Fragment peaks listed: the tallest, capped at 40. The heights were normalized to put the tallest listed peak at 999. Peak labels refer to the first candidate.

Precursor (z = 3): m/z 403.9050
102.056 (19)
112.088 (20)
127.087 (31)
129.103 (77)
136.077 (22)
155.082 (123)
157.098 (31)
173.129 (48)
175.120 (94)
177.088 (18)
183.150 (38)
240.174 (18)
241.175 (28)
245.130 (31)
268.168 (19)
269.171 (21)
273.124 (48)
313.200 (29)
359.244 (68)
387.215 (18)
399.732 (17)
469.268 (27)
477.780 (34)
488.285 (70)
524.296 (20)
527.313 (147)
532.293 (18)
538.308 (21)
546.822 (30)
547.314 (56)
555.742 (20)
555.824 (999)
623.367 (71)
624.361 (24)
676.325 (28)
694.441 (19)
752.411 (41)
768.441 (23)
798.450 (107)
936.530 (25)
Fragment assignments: 555.824 = y10++, 527.313 = y9++, 798.450 = y7, 175.120 = y1, 129.103 = a2, 623.367 = b6, 488.285 = y4, 359.244 = y3, 547.314 = y10-NH3++, 477.780 = y8++, 157.098 = b2, 546.822 = y10-H2O++, 313.200 = internal GVR, 469.268 = y8-NH3++, 112.088 = imm R-NH3, 102.056 = imm E, 399.732 = y7++
Assignment: VGVRPNVELAR (good, 90%)
Elemental formula: C52H92N18O15
Theoretical neutral mass: 1208.6990 Da
Intensity explained: 73%
Cleavages seen: 8 of 10
Measured neutral mass: 1208.693 Da
Order taken from the database: P5-N6, L9-A10

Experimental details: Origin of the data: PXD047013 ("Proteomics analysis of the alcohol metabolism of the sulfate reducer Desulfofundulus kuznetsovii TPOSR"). Biological source: Desulfofundulus sp. TPOSR. The sample: strain: TPOSR (DSM 110707); genome: GCF_011393055.1; material: cells; treatment: lactate (20 mM) as electron donor; time: mid-exponential phase. Protein cleavage by trypsin. Run on Orbitrap Exploris 480, fragmented with HCD.